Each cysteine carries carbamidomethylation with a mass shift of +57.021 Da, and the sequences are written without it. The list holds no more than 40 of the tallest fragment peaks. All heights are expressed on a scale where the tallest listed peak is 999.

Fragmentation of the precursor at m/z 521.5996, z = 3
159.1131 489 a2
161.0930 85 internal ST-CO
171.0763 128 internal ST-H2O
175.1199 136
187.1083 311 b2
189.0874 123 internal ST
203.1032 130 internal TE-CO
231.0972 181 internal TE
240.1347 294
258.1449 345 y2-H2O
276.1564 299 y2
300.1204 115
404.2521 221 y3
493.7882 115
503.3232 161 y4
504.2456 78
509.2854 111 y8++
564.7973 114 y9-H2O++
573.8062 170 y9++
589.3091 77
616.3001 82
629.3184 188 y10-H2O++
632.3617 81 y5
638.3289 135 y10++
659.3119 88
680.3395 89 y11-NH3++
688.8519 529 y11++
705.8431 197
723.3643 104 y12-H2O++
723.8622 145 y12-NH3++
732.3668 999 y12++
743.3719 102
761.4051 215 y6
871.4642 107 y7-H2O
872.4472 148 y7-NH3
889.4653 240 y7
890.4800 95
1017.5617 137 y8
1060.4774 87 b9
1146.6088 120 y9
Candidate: VSTEEKQEEVKEK (fairly high, 90%)
Formula: C65H111N17O27; Error: -4.2 ppm; Bonds covered: 11 of 12; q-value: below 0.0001

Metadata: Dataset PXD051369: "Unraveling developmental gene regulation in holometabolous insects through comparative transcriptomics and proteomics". The sample was taken from Bombyx mori. Experimental condition: material: whole animal; time: pupa, day 3 post-pupation; stage: pupa. The protease used was trypsin. Mass spectrometer Orbitrap Exploris 480, fragmentation HCD.